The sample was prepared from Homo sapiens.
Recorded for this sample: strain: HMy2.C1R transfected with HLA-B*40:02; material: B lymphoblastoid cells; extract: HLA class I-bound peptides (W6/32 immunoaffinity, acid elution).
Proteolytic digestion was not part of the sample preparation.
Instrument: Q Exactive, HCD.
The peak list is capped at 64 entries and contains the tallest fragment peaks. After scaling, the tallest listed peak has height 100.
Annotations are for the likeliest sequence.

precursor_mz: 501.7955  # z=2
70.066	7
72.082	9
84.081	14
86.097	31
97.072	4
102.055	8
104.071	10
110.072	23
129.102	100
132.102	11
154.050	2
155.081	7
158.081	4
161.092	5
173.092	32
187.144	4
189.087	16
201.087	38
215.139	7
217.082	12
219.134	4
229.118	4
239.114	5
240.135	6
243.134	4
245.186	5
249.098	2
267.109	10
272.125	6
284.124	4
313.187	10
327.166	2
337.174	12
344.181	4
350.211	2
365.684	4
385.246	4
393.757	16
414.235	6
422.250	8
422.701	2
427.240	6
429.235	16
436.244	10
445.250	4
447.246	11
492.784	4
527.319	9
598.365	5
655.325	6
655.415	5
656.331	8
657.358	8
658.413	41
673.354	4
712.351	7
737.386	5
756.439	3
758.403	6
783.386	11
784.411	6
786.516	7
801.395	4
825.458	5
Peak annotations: 132.102 y1+, 245.186 y2+, 658.413 y6+, 786.516 y7+, 393.757 y7++, 217.082 b2+, 657.358 b6+, 758.403 b7+, 436.244 b8++, 385.246 y7-NH3++, 327.166 b3-H2O+, 427.240 b8-H2O++, 189.087 a2+, 313.187 int KPS, 414.235 int PSKT, 527.319 int PSKTL, 70.066 immonium P, 84.081 immonium K-NH3, 86.097 immonium L/I, 102.055 immonium E
Best hit: SEKPSKTLL
Confidence: 0.99
Theoretical neutral mass: 1001.5757 Da | Mass error: +0.7 ppm | Explained intensity: 35% | Bonds covered: 5 of 8 | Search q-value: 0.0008 | Protein: Zinc finger RNA-binding protein (ZFR, Q96KR1) | Residues: 813-821 | Measured neutral mass: 1001.576 Da | Order not fixed by the main ion series: S1-E2, P4-K6